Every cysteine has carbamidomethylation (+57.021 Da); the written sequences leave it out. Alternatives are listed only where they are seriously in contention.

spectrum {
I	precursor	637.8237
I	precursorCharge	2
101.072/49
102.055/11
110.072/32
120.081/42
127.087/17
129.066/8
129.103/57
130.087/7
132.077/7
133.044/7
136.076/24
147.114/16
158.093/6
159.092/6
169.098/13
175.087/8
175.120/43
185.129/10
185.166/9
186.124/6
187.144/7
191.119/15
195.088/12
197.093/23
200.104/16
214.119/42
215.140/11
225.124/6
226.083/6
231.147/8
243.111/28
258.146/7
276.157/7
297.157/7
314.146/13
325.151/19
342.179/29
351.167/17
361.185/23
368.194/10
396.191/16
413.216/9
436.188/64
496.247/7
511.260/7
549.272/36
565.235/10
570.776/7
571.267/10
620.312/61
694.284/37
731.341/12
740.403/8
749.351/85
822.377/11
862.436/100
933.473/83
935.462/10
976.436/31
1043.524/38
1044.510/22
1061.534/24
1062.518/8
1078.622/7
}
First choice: VNQALEALCEK (secure, 99%)
PTMs: only the fixed ones
Monoisotopic mass: 1273.6336 Da
Mass error: -0.6 ppm
Explained intensity: 65%
Cleavages seen: 9 of 10
Observed mass: 1273.633 Da
Residues whose order the peaks leave open: V1-N2
Peak labels:
y7	862.44
y6	749.35
y8	933.47
y3	436.19
y5	620.31
y1-H2O	129.10
imm. Q	101.07
b2	214.12
y9-H2O	1043.52
y4	549.27
b3	342.18
internal-NQ	243.11
y9	1061.53
b2-NH3	197.09
y9-NH3	1044.51
b3-NH3	325.15
y1	147.11
b4-NH3	396.19
internal-QA	200.10
internal-NQA	314.15
y6-H2O	731.34
imm. E	102.06
internal-AL	185.13
b4	413.22
y2-H2O	258.15
y2	276.16
y1-NH3	130.09
imm. C(cam)	133.04
a2	186.12

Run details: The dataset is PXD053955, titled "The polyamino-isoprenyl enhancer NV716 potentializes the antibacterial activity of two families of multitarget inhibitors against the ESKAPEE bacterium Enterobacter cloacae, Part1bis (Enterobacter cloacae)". In terms of species, the sample is from Enterobacter cloacae. Experimental condition: strain: ATCC 23355; material: cell lysate; extract: streptavidin enrichment of click-labelled proteins. The peptides result from digestion with trypsin. Note that the instrument was Q Exactive Plus. Multiply charged fragments may be listed at their singly charged m/z, since the data were charge-deconvoluted.